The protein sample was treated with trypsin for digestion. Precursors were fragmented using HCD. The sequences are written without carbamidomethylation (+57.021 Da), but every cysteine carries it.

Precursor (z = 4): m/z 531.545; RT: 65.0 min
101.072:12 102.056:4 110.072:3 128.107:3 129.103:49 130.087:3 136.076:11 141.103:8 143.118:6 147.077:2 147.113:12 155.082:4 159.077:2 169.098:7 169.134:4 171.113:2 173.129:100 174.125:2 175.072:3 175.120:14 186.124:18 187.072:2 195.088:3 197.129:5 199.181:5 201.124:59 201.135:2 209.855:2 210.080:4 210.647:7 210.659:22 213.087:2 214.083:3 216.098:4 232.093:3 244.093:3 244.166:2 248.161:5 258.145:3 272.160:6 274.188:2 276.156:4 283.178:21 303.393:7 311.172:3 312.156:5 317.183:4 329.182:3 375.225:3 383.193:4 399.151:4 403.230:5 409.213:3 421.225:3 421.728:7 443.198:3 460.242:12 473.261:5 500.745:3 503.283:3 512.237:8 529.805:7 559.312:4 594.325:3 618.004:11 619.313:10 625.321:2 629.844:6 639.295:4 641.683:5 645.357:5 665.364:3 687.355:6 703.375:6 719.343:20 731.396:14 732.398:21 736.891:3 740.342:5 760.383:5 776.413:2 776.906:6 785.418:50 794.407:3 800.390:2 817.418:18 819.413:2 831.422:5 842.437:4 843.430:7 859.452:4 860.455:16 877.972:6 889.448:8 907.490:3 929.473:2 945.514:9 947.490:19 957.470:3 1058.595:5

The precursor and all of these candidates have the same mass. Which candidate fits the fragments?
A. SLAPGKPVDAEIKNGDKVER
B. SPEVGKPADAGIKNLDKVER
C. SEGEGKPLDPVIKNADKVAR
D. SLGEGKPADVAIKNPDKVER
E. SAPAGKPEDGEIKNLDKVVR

SLAPGKPVDAEIKNGDKVER, choice A. Count of matched b and y ions: 19 for A, 2 for B, 1 for C, 7 for D and 3 for E.

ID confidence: confident, 99%
Annotated peaks: 102.056 [imm E], 141.103 [int(AP-CO)], 155.082 [int(PG)], 159.077 [int(DA-CO)], 169.098 [int(AP)], 169.134 [int(PV-CO)], 173.129 [a2], 175.120 [y1], 186.124 [int(GK)], 187.072 [int(DA)], 197.129 [int(PV)], 201.124 [b2], 244.166 [a3], 272.160 [b3], 283.178 [int(PGK)], 312.156 [int(PVD)], 383.193 [int(PVDA)], 403.230 [y3], 409.213 [y7^2], 473.261 [y8^2], 512.237 [int(PVDAE)], 529.805 [y9^2], 594.325 [y10^2], 618.004 [y17^3], 625.321 [int(PVDAEI)], 629.844 [y11^2], 641.683 [y18^3], 645.357 [b13-NH3^2], 687.355 [y12^2], 703.375 [y6], 736.891 [y13^2], 776.413 [y14-H2O^2], 776.906 [y14-NH3^2], 785.418 [y14^2], 800.390 [y7-NH3], 817.418 [y7], 877.972 [y16^2], 945.514 [y8], 1058.595 [y9]
Probable co-eluting peptide: LSQLDQVEK (2+, m/z 530.29): 147.113 [y1], 276.156 [y2], 329.182 [b3], 375.225 [y3], 503.283 [y4], 731.396 [y6], 859.452 [y7]